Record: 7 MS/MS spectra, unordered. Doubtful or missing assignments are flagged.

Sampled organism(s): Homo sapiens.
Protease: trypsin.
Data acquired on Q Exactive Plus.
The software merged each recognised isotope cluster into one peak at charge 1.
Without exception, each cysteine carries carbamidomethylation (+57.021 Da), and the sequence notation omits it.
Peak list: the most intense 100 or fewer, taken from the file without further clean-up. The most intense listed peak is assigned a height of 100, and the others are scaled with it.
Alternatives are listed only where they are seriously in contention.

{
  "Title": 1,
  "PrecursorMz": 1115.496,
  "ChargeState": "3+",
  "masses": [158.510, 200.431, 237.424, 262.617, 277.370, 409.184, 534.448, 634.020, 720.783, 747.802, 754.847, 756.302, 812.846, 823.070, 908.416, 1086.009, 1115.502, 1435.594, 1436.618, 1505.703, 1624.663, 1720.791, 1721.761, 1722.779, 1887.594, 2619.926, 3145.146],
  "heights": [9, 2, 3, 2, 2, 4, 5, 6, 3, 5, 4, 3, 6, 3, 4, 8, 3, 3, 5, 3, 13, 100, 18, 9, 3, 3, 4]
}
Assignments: y15+ 1720.791; b14++ 720.783; b15++ +A 756.302; b16+ +L 1624.663; b16++ 812.846
Suggested sequence: SGAGSS[Phospho]PETKEQNSALPTSSQDEELMEVVEK
Estimated probability: 0.35
Competing matches: SGAGS[Phospho]SPETKEQNSALPTSSQDEELMEVVEK (0.10); S[Phospho]GAGSSPETKEQNSALPTSSQDEELMEVVEK (0.05); SGAGSSPETKEQNS[Phospho]ALPTSSQDEELMEVVEK (0.05); anything else (0.45)

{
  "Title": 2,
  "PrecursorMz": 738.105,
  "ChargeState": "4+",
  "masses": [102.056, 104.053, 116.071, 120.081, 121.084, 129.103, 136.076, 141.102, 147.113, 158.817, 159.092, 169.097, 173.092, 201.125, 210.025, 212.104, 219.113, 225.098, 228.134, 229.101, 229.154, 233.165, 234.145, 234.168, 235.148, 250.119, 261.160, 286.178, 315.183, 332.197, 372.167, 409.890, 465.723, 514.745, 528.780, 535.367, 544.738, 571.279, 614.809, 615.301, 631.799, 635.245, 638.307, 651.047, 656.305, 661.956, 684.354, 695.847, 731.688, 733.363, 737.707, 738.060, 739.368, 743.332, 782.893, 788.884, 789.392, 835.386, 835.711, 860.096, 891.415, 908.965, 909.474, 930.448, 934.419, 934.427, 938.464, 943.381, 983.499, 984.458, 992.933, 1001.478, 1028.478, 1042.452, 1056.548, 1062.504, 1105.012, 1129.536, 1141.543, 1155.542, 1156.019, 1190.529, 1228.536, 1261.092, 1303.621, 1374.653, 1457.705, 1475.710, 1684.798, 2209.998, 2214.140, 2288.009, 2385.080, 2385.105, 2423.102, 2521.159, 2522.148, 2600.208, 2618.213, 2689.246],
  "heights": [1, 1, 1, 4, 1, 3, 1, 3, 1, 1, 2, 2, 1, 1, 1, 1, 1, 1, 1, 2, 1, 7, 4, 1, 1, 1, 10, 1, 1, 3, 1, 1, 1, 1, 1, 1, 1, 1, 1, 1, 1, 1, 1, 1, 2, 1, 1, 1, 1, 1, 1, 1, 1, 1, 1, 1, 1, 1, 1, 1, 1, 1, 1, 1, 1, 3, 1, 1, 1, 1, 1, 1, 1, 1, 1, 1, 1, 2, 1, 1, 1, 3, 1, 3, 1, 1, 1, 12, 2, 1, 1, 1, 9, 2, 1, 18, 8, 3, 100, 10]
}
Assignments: y1+ +K 147.113; y2+ +S 234.145; y8+ 934.427; y9+ +K 1062.504; y11++ +EA 631.799; y12++ +K 695.847; y13++ +W 788.884; y16++ +EAV 938.464; y19++ +SDM 1105.012; y20++ +T 1155.542; y22+ +PN 2521.159; y22++ 1261.092; y23+ +P 2618.213; y24+ +A 2689.246; b2+ +IF 261.160; b3+ +A 332.197; y1-H2O+ 129.103; y23-H2O+ 2600.208; a2+ 233.165; AP-CO internal 141.102; AP internal 169.097; PN internal 212.104; FA internal 219.113; WK internal 315.183; immonium E 102.056; immonium M 104.053; immonium F 120.081; immonium W 159.092; immonium F isotope 121.084; a2+ isotope 234.168; y2+ isotope 235.148; y13++ isotope 789.392; y22+ isotope 2522.148
Suggested sequence: IFAPPNTSDMEAVWKEAKPDELMDSK
Estimated probability: 0.60
Competing matches: anything else (0.40)

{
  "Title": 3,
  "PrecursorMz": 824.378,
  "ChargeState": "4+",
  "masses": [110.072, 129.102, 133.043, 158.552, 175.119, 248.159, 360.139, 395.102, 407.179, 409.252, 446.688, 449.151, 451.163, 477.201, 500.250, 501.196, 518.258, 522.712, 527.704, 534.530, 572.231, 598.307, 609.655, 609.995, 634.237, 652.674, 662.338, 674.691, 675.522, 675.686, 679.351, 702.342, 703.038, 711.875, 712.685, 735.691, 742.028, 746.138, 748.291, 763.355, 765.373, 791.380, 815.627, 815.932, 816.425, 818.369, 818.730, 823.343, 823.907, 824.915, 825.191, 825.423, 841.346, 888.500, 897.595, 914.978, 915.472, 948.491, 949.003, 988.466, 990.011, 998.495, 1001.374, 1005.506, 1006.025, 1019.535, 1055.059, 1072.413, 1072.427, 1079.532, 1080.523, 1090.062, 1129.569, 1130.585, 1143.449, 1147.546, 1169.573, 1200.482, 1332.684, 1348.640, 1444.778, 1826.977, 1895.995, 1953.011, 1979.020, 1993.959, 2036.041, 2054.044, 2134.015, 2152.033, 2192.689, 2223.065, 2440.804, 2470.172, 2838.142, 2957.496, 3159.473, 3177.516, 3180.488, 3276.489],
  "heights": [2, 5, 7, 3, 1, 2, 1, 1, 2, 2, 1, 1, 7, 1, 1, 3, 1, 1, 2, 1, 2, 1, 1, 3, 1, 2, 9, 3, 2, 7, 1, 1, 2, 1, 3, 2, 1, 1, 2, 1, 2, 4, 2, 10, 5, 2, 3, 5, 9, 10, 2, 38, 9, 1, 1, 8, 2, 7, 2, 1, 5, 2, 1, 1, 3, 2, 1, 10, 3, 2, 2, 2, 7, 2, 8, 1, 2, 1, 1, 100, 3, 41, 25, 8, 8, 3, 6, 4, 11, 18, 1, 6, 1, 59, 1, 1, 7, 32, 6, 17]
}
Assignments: y2+ +TK 248.159; y6+ 662.338; y8+ +IL 888.500; y13+ 1444.778; y15++ +GE 815.932; y17+ +PV 1826.977; y17+++ 609.655; y18+ +S[Phospho] 1993.959; y20+ +GT 2152.033; y21+ +A 2223.065; y22++ +A 1147.546; y22+++ 765.373; y23+++ +C 818.730; b7+ 841.346; b8+ +C 1001.374; b8++ 501.196; b9+ +A 1072.413; b10+ +A 1143.449; b10++ 572.231; b11+ +G 1200.482; y1-H2O+ 129.102; y18-H3PO4+ 1895.995; y18-H3PO4++ 948.491; y18-H2O++ 988.466; y20-H3PO4+ 2054.044; y20-H2O+ 2134.015; b9-H2O++ 527.704; immonium H 110.072; immonium C(cam) 133.043
Suggested sequence: EMEHNTVCAAGTS[Phospho]PVGEIGEEKILPTSETK
Estimated probability: 0.85
Competing matches: anything else (0.15)

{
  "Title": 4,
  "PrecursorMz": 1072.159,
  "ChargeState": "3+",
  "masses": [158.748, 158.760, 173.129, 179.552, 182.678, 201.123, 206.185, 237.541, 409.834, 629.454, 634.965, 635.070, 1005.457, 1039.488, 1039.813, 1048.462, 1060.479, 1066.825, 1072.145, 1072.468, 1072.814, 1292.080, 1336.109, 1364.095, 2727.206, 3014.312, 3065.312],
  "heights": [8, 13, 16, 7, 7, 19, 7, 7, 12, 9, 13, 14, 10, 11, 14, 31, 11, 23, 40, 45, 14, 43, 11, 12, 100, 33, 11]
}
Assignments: y19++ 1048.462; y24++ 1292.080; y26+ +GS 2727.206; y26++ 1364.095; y29+ +GTE 3014.312; b2+ +VT 201.123; a2+ 173.129; precursor-H3PO4+++ 1039.488; precursor+++ 1072.145; precursor-H3PO4+++ isotope 1039.813
Suggested sequence: VTGTEGSSSTLVDY[Phospho]TSTSSTGGSPVRKSEEK
Estimated probability: 0.40
Competing matches: VTGTEGSSSTLVDYTSTSSTGGS[Phospho]PVRKSEEK (0.05); anything else (0.55)

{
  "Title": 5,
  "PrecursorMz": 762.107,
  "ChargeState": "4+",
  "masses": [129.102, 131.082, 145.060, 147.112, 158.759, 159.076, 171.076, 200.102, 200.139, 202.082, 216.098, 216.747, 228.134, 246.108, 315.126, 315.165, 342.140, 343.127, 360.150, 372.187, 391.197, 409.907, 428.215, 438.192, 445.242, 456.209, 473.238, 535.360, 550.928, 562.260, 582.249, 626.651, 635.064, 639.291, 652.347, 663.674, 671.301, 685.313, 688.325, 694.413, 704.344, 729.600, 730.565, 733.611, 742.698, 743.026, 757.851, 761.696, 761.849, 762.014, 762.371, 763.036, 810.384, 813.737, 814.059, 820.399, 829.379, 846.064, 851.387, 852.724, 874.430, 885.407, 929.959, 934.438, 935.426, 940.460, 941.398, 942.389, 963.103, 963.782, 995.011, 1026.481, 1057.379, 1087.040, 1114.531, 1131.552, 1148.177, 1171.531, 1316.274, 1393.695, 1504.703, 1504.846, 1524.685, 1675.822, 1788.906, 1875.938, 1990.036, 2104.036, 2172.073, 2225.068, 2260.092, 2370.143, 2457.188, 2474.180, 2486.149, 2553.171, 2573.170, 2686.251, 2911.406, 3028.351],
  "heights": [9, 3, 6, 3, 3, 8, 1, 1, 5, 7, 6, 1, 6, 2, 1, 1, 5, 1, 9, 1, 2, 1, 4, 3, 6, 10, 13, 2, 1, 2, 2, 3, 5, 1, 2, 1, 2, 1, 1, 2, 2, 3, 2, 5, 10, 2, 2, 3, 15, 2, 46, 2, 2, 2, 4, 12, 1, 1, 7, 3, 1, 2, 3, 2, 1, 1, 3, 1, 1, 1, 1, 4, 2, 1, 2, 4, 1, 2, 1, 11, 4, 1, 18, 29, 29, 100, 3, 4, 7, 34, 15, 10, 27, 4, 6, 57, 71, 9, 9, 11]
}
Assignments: y1+ +K 147.112; y10++ 652.347; y13+ +DEQ 1675.822; y14+ +L 1788.906; y15+ +S 1875.938; y16++ +I 995.011; y16+++ 663.674; y17+ +D 2104.036; y20+++ +ASS[Phospho] 810.384; y21+ +G 2486.149; y21+++ 829.379; y22+ +S 2573.170; y23+ +I 2686.251; y25+++ +SN 963.103; b2+ +TG 159.076; b3+ +S 246.108; b4+ +N 360.150; b5+ +I 473.238; b8+ +SGA 688.325; b11+ +SS[Phospho]D 1057.379; y1-H2O+ 129.102; y15-NH3++ 929.959; y18-H3PO4++ 1087.040; y19-H3PO4+ 2260.092; b4-H2O+ 342.140; b4-NH3+ 343.127; b5-NH3+ 456.209; b8-NH3+ 671.301; a2+ 131.082; a5+ 445.242; precursor-NH3++++ 757.851; GS internal 145.060; NI-CO internal 200.139; SN internal 202.082; SGA internal 216.098; NI internal 228.134; SNI internal 315.165; GSNI internal 372.187
Suggested sequence: TGSNISGASS[Phospho]DISLDEQYKHQLEETKK
Estimated probability: 0.90
Competing matches: TGSNISGAS[Phospho]SDISLDEQYKHQLEETKK (0.10)

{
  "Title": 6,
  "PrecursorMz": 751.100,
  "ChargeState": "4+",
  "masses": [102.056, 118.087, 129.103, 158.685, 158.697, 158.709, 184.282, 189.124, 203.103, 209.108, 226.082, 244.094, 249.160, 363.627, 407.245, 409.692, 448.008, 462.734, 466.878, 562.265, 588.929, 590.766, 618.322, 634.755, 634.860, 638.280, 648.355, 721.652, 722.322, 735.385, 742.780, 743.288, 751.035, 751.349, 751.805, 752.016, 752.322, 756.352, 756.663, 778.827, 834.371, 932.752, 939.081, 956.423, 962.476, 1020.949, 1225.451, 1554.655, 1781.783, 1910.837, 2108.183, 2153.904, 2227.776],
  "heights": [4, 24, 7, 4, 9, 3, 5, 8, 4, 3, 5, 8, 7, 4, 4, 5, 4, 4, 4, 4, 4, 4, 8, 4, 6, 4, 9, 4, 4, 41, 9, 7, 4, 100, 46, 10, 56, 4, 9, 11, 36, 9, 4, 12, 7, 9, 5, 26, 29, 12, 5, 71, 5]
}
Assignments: y1+ +V 118.087; y2+ +A 189.124; y6+ 648.355; y7+ +S 735.385; b13+ 1554.655; b14++ +L 834.371; b15+ +N 1781.783; b16+ +E 1910.837; b18+ +EN 2153.904; b19+++ +L 756.352; b8-H2O+ 962.476; a2+ 203.103; EN-H2O internal 226.082; EN internal 244.094; immonium E 102.056
Suggested sequence: TEENKIQHN[Deamidated]GNCQLNEENLSTKTEAV
Estimated probability: 0.60
Competing matches: TEENKIQHNGN[Deamidated]CQLNEENLSTKTEAV (0.10); TEEN[Deamidated]KIQHNGNCQLNEENLSTKTEAV (0.10); anything else (0.20)

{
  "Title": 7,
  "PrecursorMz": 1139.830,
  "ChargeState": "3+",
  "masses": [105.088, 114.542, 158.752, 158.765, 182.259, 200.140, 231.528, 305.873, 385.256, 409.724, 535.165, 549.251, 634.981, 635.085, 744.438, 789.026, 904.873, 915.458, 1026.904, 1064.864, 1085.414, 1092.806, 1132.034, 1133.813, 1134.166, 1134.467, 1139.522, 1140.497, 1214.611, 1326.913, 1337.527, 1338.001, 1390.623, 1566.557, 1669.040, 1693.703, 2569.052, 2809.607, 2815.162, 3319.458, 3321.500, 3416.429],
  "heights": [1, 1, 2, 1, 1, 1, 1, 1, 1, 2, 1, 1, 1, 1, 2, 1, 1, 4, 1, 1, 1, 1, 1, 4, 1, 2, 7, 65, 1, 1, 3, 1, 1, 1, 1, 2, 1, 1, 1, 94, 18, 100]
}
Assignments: y3+ +PLR 385.256; y6+ +PYV 744.438; b16+ 1693.703; b17++ +D 904.873; b19++ +ED 1026.904; b24++ 1337.527; precursor-H2O+++ 1133.813; precursor-NH3+++ 1134.166
Suggested sequence: ARTDEVPAGGSRS[Phospho]EAEDEDDEDYVPYVPLR
Estimated probability: 0.20
Competing matches: ARTDEVPAGGS[Phospho]RSEAEDEDDEDYVPYVPLR (0.20); ART[Phospho]DEVPAGGSRSEAEDEDDEDYVPYVPLR (0.10); anything else (0.50)